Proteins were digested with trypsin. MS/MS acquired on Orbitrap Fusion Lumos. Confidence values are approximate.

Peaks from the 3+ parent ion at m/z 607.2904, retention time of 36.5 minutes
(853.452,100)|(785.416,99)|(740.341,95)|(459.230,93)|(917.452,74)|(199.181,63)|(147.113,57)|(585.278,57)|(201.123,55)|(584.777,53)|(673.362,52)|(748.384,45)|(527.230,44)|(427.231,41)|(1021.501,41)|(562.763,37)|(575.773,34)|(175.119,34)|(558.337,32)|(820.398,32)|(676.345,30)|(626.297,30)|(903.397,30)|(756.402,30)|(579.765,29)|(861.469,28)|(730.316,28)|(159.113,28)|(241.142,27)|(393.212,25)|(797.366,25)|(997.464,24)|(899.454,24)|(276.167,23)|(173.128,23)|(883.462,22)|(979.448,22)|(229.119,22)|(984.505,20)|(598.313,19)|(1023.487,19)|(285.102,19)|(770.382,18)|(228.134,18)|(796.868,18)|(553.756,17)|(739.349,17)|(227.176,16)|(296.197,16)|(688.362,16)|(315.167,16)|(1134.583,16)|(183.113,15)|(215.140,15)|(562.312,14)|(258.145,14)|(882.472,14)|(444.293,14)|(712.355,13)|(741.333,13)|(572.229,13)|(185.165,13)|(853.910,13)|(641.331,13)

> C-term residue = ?
R, that is, arginine.

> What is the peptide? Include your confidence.
HM(ox)LEVNYPM(ox)DNGIVR
Estimated probability: 0.98

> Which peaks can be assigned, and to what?
175.119 [y1]; 285.102 [b2]; 427.231 [y8-CH4SO^2+]; 444.293 [y4]; 459.230 [y8^2+]; 527.230 [b4]; 558.337 [y5]; 626.297 [b5]; 673.362 [y6]; 676.345 [b6-CH4SO]; 740.341 [b6]; 756.402 [y7-CH4SO]; 820.398 [y7]; 853.452 [y8-CH4SO]; 903.397 [b7]; 917.452 [y8]

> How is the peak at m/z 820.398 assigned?
m/z 820.398 is y7: the last 7 residues (MDNGIVR), charge 1+.